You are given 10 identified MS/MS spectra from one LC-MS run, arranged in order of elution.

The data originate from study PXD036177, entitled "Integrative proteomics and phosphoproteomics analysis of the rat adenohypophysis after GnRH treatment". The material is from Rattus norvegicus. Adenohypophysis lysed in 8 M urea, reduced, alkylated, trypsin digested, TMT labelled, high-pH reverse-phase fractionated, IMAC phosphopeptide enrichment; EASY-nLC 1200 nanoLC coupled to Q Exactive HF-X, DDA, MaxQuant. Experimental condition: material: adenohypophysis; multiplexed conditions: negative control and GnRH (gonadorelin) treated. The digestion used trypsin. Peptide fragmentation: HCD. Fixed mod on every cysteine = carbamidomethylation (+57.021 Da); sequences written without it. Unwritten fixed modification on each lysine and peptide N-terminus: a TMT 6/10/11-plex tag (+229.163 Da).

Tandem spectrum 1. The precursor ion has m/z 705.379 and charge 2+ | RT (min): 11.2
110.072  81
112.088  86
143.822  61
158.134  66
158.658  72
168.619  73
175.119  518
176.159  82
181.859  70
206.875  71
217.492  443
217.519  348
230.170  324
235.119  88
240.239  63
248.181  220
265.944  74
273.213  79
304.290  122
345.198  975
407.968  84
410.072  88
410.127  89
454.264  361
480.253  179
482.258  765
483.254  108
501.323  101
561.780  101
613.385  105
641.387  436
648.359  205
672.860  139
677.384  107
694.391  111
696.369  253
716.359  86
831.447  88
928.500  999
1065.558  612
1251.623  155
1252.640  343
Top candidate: DHPHTAAYLR (near certain, 99%)
Intensity explained: 59%; Cleavages seen: 7 of 9; Protein match: peptidyl-tRNA hydrolase (Ptrhd1, D3ZBG6); Residues: 64-73
Fragment annotation:
175.119 → y1
694.391 → y6
831.447 → y7
928.500 → y8
1065.558 → y9
345.198 → b1
482.258 → b2
480.253 → b7++
561.780 → b8++
454.264 → a2
696.369 → prec-H2O++
235.119 → internal-HP
110.072 → imm(H)
112.088 → imm(R-NH3)
230.170 → cleaved tag

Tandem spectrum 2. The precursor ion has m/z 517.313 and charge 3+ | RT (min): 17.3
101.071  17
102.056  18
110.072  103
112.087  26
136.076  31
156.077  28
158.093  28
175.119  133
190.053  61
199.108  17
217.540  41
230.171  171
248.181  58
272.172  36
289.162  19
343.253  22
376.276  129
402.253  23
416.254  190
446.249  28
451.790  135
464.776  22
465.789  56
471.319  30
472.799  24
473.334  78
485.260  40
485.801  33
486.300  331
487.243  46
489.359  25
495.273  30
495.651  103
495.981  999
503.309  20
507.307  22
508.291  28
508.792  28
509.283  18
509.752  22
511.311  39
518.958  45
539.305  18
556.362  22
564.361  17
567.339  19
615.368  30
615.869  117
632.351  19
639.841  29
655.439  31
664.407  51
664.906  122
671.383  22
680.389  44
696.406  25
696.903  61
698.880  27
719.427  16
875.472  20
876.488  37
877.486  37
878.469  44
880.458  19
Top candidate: EKDVM(ox)PK (very likely, 90%)
Intensity explained: 42%; Cleavages seen: 4 of 6; Protein match: A-kinase anchor protein 12 (Akap12, Q5QD51); Residues: 1067-1073
Fragment annotation:
376.276 → y1
473.334 → y2
719.427 → y4
416.254 → b3++
465.789 → b4++
539.305 → b5++
655.439 → y4-CH4SO
495.981 → prec-CH4SO+++
511.311 → prec-H2O+++
102.056 → imm(E)
230.171 → cleaved tag

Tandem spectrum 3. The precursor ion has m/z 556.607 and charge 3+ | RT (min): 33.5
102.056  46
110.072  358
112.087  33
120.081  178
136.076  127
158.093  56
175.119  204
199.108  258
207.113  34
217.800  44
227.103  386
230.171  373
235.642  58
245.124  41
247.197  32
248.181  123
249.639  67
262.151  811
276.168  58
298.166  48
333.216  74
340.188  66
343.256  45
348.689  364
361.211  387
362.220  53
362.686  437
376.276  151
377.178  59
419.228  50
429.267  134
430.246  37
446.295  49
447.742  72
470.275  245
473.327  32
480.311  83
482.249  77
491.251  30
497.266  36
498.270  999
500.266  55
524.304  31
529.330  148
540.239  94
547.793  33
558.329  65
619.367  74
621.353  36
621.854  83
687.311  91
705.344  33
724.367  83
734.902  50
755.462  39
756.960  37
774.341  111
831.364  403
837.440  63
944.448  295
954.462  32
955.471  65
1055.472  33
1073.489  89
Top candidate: MHPELGSFYDSR (near certain, 99%)
Intensity explained: 75%; Cleavages seen: 11 of 11
Fragment annotation:
175.119 → y1
262.151 → y2
377.178 → y3
540.239 → y4
687.311 → y5
774.341 → y6
831.364 → y7
944.448 → y8
1073.489 → y9
361.211 → b1
498.270 → b2
249.639 → b2++
298.166 → b3++
724.367 → b4
362.686 → b4++
419.228 → b5++
447.742 → b6++
491.251 → b7++
158.093 → y1-NH3
245.124 → y2-NH3
1055.472 → y9-H2O
482.249 → b7-H2O++
333.216 → a1
470.275 → a2
199.108 → internal-PE-CO
227.103 → internal-PE
340.188 → internal-PEL
102.056 → imm(E)
110.072 → imm(H)
112.087 → imm(R-NH3)
120.081 → imm(F)
136.076 → imm(Y)
230.171 → cleaved tag

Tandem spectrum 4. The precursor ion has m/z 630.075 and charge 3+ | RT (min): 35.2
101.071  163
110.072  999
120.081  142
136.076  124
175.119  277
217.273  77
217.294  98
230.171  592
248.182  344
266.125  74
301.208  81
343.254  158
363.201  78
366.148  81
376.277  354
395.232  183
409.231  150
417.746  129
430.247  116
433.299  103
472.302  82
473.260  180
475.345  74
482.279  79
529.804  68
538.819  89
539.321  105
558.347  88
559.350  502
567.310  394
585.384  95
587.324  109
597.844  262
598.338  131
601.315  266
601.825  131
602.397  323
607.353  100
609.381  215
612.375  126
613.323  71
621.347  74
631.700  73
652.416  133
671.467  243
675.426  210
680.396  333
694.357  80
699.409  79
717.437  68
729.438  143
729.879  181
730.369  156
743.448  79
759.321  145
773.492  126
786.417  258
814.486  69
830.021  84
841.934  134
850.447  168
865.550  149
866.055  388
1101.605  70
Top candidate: LIESSTKPVVK (very likely, 90%)
Intensity explained: 18%; Cleavages seen: 5 of 10; Protein match: BTB/POZ domain-containing adapter for CUL3-mediated RhoA degradation protein 2 (Tnfaip1, Q7TNY1); Residues: 149-159
Fragment annotation:
376.277 → y1
475.345 → y2
671.467 → y4
652.416 → y8++
773.492 → y10++
343.254 → b1
585.384 → b3
609.381 → b7++
230.171 → cleaved tag

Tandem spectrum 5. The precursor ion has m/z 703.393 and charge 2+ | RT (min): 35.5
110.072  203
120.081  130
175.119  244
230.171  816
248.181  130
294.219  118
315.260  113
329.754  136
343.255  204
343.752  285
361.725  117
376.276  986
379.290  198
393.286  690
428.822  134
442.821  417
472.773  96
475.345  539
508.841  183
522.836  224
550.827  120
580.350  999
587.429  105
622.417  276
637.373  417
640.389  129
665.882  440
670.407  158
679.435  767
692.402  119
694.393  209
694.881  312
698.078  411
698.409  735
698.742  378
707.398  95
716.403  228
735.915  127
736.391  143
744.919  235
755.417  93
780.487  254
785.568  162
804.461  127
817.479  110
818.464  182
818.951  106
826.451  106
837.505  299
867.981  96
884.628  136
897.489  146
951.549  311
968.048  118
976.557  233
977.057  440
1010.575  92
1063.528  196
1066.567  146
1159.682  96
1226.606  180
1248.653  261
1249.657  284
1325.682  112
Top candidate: LNNVFNTQAR (very likely, 90%)
Intensity explained: 15%; Cleavages seen: 4 of 9; Protein match: Sphingomyelin phosphodiesterase 3 (Smpd3, O35049); Residues: 141-150
Fragment annotation:
175.119 → y1
1063.528 → y9
343.255 → b1
670.407 → b4
817.479 → b5
315.260 → a1
694.393 → prec-H2O++
694.881 → prec-NH3++
120.081 → imm(F)
230.171 → cleaved tag

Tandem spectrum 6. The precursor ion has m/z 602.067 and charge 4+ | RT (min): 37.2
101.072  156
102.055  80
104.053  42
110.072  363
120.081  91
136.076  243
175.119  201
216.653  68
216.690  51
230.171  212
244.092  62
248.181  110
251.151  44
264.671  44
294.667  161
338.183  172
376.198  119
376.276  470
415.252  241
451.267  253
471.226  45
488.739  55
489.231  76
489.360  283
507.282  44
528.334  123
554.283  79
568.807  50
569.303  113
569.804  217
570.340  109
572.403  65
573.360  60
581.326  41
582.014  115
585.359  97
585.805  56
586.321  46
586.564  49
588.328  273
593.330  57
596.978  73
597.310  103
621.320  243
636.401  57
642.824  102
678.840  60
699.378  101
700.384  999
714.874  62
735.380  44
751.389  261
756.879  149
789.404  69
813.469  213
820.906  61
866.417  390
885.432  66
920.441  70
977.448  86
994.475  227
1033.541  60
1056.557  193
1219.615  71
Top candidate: YNNPAMLHNIDQEM(ox)LK (near certain, 99%)
Intensity explained: 33%; Cleavages seen: 12 of 15; Protein match: COP9 signalosome complex subunit 3 (Cops3, Q68FW9); Residues: 367-382
Fragment annotation:
376.276 → y1
489.360 → y2
636.401 → y3
507.282 → b2
621.320 → b3
789.404 → b5
920.441 → b6
1033.541 → b7
585.805 → b8++
642.824 → b9++
756.879 → b11++
820.906 → b12++
885.432 → b13++
572.403 → y3-CH4SO
593.330 → a3
101.072 → imm(Q)
102.055 → imm(E)
104.053 → imm(M)
110.072 → imm(H)
136.076 → imm(Y)
230.171 → cleaved tag

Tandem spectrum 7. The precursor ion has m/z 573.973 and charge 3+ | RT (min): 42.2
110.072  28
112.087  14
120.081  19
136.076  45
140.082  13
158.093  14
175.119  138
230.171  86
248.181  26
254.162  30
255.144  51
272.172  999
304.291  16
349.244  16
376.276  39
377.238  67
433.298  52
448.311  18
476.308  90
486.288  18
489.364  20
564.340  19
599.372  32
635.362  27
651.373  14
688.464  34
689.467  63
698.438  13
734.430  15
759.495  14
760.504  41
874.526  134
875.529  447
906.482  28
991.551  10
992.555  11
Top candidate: EYLVGDYSMGK (very likely, 90%)
Intensity explained: 12%; Cleavages seen: 7 of 10
Fragment annotation:
376.276 → y1
433.298 → y2
564.340 → y3
651.373 → y4
635.362 → b3
734.430 → b4
906.482 → b6
136.076 → imm(Y)
230.171 → cleaved tag

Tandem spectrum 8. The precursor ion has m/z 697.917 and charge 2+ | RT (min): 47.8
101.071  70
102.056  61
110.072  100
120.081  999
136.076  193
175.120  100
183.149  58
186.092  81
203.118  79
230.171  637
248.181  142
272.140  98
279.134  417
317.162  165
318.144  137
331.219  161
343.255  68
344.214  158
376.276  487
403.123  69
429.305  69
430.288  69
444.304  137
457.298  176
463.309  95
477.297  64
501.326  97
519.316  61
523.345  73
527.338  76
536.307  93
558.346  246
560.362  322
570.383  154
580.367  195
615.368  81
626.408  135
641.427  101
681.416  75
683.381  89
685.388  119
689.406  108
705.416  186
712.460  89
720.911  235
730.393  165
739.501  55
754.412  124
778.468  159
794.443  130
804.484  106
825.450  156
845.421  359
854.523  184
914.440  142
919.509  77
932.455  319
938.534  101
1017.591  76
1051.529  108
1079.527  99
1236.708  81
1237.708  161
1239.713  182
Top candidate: NLLAAFCK (near certain, 99%)
Intensity explained: 34%; Cleavages seen: 7 of 7; Protein match: Cohesin subunit SA (Stag2, A0A0G2K4D9); Residues: 863-870
Fragment annotation:
376.276 → y1
536.307 → y2
683.381 → y3
754.412 → y4
825.450 → y5
938.534 → y6
344.214 → b1
457.298 → b2
570.383 → b3
712.460 → b5
429.305 → a2
689.406 → prec-NH3++
120.081 → imm(F)
230.171 → cleaved tag

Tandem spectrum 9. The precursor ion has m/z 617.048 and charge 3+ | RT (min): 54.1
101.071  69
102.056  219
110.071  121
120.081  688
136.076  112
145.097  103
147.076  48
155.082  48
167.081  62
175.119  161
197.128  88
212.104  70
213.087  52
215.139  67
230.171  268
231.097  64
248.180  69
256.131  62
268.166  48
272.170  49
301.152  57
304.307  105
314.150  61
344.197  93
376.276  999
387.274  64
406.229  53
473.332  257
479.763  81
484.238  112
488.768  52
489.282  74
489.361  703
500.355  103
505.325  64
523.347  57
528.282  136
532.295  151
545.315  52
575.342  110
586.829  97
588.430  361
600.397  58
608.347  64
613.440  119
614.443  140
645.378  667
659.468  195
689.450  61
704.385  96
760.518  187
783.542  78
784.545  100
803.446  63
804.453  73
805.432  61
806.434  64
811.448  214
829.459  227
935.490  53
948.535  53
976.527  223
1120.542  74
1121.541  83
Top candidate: NSTLPSFLTAVLK (near certain, 99%)
Intensity explained: 55%; Cleavages seen: 9 of 12; Protein match: Huntingtin (Htt, P51111); Residues: 2349-2361
Fragment annotation:
376.276 → y1
489.361 → y2
588.430 → y3
659.468 → y4
760.518 → y5
532.295 → b3
645.378 → b4
829.459 → b6
976.527 → b7
811.448 → b6-H2O
948.535 → a7
197.128 → internal-TL-H2O
215.139 → internal-TL
120.081 → imm(F)
230.171 → cleaved tag

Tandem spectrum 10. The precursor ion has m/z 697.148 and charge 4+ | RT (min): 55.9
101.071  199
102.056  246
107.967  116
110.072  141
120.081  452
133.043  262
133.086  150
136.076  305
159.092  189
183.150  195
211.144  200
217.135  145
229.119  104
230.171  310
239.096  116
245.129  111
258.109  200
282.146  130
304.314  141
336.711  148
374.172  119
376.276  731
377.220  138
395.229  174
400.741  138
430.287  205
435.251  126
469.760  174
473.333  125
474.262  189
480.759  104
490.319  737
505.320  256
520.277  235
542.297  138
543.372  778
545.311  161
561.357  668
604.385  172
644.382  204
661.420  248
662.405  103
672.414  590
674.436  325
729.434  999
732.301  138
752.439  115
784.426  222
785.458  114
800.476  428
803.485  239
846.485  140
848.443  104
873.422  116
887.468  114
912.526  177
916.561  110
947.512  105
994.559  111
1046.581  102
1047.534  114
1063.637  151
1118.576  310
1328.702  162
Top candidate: SLIEQCSAPLPPSIFLELANK (near certain, 99%)
Intensity explained: 61%; Cleavages seen: 14 of 20
Fragment annotation:
376.276 → y1
490.319 → y2
561.357 → y3
674.436 → y4
803.485 → y5
916.561 → y6
1063.637 → y7
729.434 → y11++
430.287 → b2
543.372 → b3
672.414 → b4
800.476 → b5
1047.534 → b7
1118.576 → b8
1328.702 → b10
183.150 → internal-PL-CO
211.144 → internal-PL
258.109 → internal-EQ
282.146 → internal-PPS
395.229 → internal-LPPS
542.297 → internal-PPSIF
101.071 → imm(Q)
102.056 → imm(E)
120.081 → imm(F)
133.043 → imm(C(cam))
230.171 → cleaved tag